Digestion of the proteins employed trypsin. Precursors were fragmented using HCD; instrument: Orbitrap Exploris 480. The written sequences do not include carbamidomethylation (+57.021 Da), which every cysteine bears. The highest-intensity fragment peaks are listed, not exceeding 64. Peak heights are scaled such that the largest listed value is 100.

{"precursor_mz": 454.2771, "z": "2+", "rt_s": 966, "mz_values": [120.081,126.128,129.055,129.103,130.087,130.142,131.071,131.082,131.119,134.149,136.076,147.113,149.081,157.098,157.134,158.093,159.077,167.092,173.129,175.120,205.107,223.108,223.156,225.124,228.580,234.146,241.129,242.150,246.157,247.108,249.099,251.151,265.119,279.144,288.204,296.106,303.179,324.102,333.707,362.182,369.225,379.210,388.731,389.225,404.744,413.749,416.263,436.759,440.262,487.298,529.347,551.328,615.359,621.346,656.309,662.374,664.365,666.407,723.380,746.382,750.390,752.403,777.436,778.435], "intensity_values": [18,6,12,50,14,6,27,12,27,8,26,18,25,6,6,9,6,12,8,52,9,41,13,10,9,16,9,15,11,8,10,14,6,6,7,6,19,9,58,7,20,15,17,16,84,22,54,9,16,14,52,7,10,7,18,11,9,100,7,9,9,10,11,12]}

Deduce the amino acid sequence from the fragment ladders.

Precursor neutral mass is 906.540 Da (m/z 454.2771, charge state 2+).

Beginning at water plus a proton (19.018), read the y ions from the C-terminus:
y1 175.120: +156.102 = R
y2 303.179: +128.059 = Q
y3 416.263: +113.084 = L/I
y4 529.347: +113.084 = L/I
y5 666.407: +137.060 = H
From: last y ion; to: whole peptide (MH+); difference: 241.14 = a gap consistent with L/I + Q

We read the b series from the N-terminus, starting from a proton (1.007):
b2 242.150: +241.143 = a gap consistent with L/I + Q
b3 379.210: +137.060 = H

These steps get as far as [241.143 Da]HLLQR, leaving the gaps open. Mass does not tell L from I, so L stands for either.

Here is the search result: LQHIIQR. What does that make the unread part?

LQ accounts for the 241.143 gap (calc. 241.143).
Whole peptide: calculated 906.540 Da, measured 906.540.

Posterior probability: 0.99
Fragment matches: y1 175.120; y2 303.179; y3 416.263; y4 529.347; y5 666.407; y5++ 333.707; b2 242.150; b3 379.210; y1-NH3 158.093; y6-NH3 777.436; y6-NH3++ 389.225; b2-NH3 225.124; b3-NH3 362.182